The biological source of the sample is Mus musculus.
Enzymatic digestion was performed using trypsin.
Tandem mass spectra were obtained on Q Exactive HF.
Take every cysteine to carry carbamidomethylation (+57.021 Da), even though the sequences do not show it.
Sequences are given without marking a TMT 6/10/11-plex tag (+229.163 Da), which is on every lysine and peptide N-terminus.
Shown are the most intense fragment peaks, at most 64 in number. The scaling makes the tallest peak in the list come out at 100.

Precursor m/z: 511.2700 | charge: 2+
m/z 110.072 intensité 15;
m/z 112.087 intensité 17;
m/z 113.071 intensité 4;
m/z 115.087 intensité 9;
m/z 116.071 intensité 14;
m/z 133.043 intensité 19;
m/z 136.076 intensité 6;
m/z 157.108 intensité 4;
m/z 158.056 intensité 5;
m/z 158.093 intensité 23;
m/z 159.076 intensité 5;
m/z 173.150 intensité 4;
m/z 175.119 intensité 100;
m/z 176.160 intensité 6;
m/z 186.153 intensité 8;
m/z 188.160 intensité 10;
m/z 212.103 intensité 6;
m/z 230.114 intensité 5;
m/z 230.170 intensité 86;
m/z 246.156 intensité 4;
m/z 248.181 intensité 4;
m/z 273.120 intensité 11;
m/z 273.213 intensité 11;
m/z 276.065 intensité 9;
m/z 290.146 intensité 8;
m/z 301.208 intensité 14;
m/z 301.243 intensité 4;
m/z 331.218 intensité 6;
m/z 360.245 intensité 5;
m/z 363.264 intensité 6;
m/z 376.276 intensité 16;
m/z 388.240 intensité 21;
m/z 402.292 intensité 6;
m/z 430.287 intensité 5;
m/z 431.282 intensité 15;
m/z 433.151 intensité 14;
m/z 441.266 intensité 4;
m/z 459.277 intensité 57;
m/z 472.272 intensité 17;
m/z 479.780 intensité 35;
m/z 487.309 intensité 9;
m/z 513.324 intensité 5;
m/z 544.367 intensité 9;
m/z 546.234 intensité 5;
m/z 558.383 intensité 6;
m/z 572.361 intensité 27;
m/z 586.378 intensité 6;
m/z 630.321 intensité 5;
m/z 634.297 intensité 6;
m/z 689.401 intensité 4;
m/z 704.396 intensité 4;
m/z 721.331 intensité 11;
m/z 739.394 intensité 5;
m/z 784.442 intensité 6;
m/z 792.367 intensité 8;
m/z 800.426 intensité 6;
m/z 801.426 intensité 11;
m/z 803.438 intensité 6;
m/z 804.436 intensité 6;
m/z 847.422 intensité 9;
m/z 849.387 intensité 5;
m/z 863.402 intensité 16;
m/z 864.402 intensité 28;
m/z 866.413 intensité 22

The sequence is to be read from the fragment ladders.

Precursor (2+) at m/z 511.2700: neutral mass 1020.525 Da.

y ions: C-terminus first, starting mass water plus a proton (19.018):
y1 175.119: +156.101 = R
y2 290.146: +115.027 = D
y ion 634.297: +344.151 = an unresolved gap
y ion 721.331: +87.034 = S
From: last y ion; to: whole peptide (MH+); difference: 300.20 = A with the terminal +229.16

We read the b series from the N-terminus, starting from a proton (1.007):
b1 301.208: +300.201 = A with the terminal +229.16
b2 388.240: +87.032 = S
b3 459.277: +71.037 = A
b4 572.361: +113.084 = L/I
b6 847.422: +275.061 = possibly C(+57.02) + D
From the last b ion to the whole peptide (MH+ - H2O): 156.10 = R

Given the precursor mass, the b ion at 572.361 and the y ion at 290.146 break bonds that are 160.03 apart: C(+57.02)

Match = ASALCDR, mass (calc.) = 1020.523 Da. Note that the steps do not separate L from I.

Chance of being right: 99%
Ion assignments: y1+ (175.119) | y2+ (290.146) | y5+ (634.297) | y6+ (721.331) | b1+ (301.208) | b2+ (388.240) | b3+ (459.277) | b4+ (572.361) | b6+ (847.422) | y1-H2O+ (157.108) | y1-NH3+ (158.093) | y2-NH3+ (273.120) | y3-NH3+ (433.151) | y4-NH3+ (546.234) | b3-H2O+ (441.266) | a1+ (273.213) | a2+ (360.245) | a3+ (431.282) | a4+ (544.367) | int(SA) (159.076) | int(CD) (276.065) | immonium R-NH3 (112.087) | immonium C(cam) (133.043) | whole tag (230.170)